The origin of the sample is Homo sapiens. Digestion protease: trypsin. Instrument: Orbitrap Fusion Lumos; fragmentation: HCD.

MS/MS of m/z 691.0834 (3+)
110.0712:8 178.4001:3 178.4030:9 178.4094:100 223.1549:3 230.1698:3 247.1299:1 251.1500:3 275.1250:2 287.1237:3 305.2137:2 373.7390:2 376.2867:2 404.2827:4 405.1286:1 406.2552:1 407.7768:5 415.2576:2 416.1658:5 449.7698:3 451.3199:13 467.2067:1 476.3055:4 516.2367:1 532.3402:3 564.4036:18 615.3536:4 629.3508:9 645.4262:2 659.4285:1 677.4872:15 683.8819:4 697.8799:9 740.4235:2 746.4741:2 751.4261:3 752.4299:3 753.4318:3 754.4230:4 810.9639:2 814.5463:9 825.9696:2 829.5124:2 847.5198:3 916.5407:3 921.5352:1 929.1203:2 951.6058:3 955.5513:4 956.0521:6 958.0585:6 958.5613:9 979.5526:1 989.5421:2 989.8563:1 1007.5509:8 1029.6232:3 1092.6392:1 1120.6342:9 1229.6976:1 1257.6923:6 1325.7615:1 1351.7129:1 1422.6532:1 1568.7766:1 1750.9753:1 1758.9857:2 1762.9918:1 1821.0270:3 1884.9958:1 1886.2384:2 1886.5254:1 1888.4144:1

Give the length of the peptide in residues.
12 residues.

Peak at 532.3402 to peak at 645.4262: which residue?
That is a gap of 113.0860, so it matches leucine or isoleucine (L/I) (residue mass 113.0841).

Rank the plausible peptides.
[TMTpro]-VQLTTC[Carbamidomethyl]IHHIIK[TMTpro] (prob. 99%)

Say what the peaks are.
  564.40 y2
  677.49 y3
  451.32 y1
  697.88 b9^2+
  629.35 b8^2+
  1120.63 b7
  814.55 y4
  110.07 Imm-H
  1007.55 b6
  1257.69 b8
  407.78 y4^2+
  404.28 b1
  754.42 b10^2+
  476.31 y5^2+
  532.34 b2
  847.52 b5
  951.61 y5
  810.96 b11^2+
  645.43 b3
  305.21 whole tag
  989.54 b6-18
  825.97 y11-17^2+
  746.47 b4
  376.29 a1
  829.51 b5-18
  1092.64 a7
  1229.70 a8
  1325.76 y8
  979.55 a6

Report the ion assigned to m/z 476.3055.
The ion y5^2+ gives the peak at m/z 476.3055; it corresponds to the last 5 residues (HHIIK), charge 2+.

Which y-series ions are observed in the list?
y1, y2, y3, y4, y5 and y8.

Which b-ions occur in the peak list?
b1, b2, b3, b4, b5, b6, b7, b8, b9, b10 and b11.

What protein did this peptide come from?
Importin-7 (IPO7, O95373), residues 108 to 119.